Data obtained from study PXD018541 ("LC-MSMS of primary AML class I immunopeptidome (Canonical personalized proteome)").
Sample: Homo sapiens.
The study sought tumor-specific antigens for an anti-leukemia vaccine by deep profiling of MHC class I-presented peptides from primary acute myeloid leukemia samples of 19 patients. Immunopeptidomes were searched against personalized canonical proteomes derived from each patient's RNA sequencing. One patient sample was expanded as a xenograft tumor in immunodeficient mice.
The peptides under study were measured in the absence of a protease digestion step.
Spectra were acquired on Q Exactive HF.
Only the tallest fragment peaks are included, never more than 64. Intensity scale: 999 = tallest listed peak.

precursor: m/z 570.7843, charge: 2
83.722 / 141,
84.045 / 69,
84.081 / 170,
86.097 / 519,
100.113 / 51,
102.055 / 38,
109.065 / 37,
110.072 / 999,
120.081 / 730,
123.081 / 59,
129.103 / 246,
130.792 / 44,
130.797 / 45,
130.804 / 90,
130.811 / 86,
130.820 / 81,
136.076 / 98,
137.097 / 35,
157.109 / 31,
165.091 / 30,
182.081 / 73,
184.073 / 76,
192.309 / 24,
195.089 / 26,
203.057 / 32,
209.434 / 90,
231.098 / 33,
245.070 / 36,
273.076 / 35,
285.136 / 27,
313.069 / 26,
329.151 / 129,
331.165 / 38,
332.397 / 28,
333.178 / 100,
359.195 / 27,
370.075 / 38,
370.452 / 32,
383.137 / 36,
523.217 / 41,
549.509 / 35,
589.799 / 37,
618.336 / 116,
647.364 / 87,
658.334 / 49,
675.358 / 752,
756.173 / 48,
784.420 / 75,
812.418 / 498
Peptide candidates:
- RFSINGHFY (0.90)
Mods: none
Formula: C54H73N15O13
Mass error: +2.5 ppm
Share of listed intensity explained: 67%
Cleavages seen: 4 of 8
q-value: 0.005
Residues whose order the peaks leave open: R1-N5
Explained peaks:
ion	m/z
imm. H	110.07
b6	675.36
imm. F	120.08
imm. L/I	86.10
b7	812.42
y2	329.15
b5	618.34
imm. Y	136.08
a6	647.36
a7	784.42
y1	182.08
b6-NH3	658.33
HF internal	285.14
GH internal	195.09